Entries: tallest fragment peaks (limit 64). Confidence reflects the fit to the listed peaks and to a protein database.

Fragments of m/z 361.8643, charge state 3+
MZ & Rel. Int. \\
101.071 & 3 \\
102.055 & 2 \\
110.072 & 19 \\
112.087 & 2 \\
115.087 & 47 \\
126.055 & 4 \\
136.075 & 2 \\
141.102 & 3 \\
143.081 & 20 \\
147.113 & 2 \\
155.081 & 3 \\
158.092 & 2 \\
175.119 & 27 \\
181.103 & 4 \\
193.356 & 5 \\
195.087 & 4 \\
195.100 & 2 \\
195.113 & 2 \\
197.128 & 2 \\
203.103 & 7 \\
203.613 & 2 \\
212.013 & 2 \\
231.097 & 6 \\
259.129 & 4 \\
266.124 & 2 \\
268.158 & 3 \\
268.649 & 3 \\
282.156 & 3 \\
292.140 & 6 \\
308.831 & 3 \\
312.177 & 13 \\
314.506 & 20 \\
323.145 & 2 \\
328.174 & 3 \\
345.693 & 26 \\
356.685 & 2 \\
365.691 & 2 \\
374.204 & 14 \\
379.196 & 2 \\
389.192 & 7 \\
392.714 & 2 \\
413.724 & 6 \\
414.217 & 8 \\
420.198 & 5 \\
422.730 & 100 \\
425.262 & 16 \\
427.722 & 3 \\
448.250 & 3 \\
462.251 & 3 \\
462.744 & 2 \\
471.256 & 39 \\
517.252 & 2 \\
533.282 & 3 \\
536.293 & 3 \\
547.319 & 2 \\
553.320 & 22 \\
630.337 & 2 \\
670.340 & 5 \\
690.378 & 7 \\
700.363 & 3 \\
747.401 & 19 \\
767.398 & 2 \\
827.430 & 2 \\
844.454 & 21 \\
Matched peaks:
imm Q	101.071
imm H	110.072
imm R-NH3	112.087
a2	115.087
b2	143.081
internal-PG	155.081
y1-NH3	158.092
y1	175.119
internal-GH	195.087
internal-PP	195.113
internal-HQ	266.124
y4-NH3^2+	268.649
y7^3+	282.156
internal-PGH	292.140
y2	312.177
y8^3+	314.506
internal-GHQ	323.145
y5^2+	345.693
y6-NH3^2+	365.691
y6^2+	374.204
internal-PPGH	389.192
y7-NH3^2+	414.217
internal-PGHQ	420.198
y7^2+	422.730
y3	425.262
y8-NH3^2+	462.744
y8^2+	471.256
internal-PPGHQ	517.252
internal-PGHQL	533.282
y4-NH3	536.293
y4	553.320
internal-PPGHQL	630.337
internal-PGHQLH	670.340
y5	690.378
y6	747.401
y7-NH3	827.430
y7	844.454
Proposed peptides:
#1 AAPPGHQLHR	almost certain, 99%
PTMs: none | Precursor mass error: -2.1 ppm | Share of listed intensity explained: 85% | Protein: Alpha-2-HS-glycoprotein (AHSG, P02765) | Location: 302-311 | Taxon: Homo sapiens | Measured neutral mass: 1082.571 Da

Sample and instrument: Taxonomy: Homo sapiens. Development of a rapid single-run LC-MS workflow (plasma proteome profiling) to quantify hundreds of plasma proteomes, including from finger-prick blood, with 20 min gradients. Runs include reproducibility replicates, repeated sampling of individuals over days and times of day, serum from individuals over time, dilution and contamination tests, and pre-fractionated plasma for a deep reference proteome. Sample conditions: extract: depleted plasma, basic reversed-phase peptide fraction; fraction: 6. Which fragmentation method? HCD.